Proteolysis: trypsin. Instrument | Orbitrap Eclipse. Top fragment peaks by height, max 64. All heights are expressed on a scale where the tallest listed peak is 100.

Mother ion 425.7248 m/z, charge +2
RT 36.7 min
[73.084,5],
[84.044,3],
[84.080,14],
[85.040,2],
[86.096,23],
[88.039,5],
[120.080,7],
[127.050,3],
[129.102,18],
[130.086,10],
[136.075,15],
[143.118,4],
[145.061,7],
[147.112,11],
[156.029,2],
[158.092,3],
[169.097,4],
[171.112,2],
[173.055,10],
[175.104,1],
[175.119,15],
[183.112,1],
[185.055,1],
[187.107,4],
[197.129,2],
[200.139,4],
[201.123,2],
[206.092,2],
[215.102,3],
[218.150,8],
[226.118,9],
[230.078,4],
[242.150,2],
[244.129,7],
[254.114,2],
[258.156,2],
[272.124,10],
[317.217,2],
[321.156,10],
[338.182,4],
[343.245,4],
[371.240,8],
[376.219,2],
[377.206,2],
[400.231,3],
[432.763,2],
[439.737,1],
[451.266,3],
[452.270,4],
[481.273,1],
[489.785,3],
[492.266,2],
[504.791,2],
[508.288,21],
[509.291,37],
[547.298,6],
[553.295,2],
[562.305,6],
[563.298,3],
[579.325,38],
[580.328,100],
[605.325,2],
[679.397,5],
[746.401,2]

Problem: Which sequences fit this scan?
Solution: {"DGVAGLYR": "99%"}

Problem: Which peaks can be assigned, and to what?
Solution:
y1: 175.119
y2: 338.182
y3: 451.266
y4: 508.288
y5: 579.325
b2: 173.055
b3: 272.124
y1-NH3: 158.092
y2-NH3: 321.156
b3-H2O: 254.114
a1: 88.039
a2: 145.061
a3: 244.129
int. AGL: 242.150
imm(L/I): 86.096
imm(Y): 136.075

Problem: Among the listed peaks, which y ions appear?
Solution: y1, y2, y3, y4 and y5.